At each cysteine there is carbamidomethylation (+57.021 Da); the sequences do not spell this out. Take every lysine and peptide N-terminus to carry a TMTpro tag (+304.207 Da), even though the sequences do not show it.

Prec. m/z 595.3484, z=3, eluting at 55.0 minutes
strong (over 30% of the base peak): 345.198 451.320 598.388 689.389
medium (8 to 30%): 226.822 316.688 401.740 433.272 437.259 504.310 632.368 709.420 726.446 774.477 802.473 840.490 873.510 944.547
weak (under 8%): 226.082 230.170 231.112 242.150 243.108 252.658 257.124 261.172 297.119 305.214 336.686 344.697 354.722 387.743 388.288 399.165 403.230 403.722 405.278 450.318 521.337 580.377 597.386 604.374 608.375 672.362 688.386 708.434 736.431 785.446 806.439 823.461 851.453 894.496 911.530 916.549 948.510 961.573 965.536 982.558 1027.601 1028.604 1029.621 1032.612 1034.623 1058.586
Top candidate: QAQGLAANQFK (99%)
Theoretical neutral mass: 1783.0238 Da
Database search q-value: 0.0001
From protein: Outer membrane protein (Bd2767, Q6MJK8)
Position in protein: 98-108
Neutral mass: 1783.023 Da
Residues the ladder does not order: none
Fragment ions: [(242.150, "internal GLA"), (243.108, "internal NQ"), (257.124, "internal AQG"), (305.214, "tag ion"), (405.278, "a1"), (433.272, "b1"), (451.320, "y1"), (504.310, "b2"), (580.377, "y2-H2O"), (598.388, "y2"), (604.374, "a3"), (632.368, "b3"), (672.362, "b4-NH3"), (689.389, "b4"), (708.434, "y3-H2O"), (709.420, "y3-NH3"), (726.446, "y3"), (774.477, "a5"), (785.446, "b5-NH3"), (802.473, "b5"), (823.461, "y4-NH3"), (840.490, "y4"), (873.510, "b6"), (894.496, "y5-NH3"), (911.530, "y5"), (916.549, "a7"), (944.547, "b7"), (965.536, "y6-NH3"), (982.558, "y6"), (1058.586, "b8")]

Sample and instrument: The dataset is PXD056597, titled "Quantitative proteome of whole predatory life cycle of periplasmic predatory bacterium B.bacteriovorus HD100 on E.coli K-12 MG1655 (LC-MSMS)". The sample is from Bdellovibrio bacteriovorus HD100. The sample: strain: HD100 and K-12 MG1655; material: cell pellet; genotype: wild type; medium: Ca/HEPES buffer. Digestion of the proteins employed trypsin. Instrument for these spectra: Orbitrap Fusion Lumos.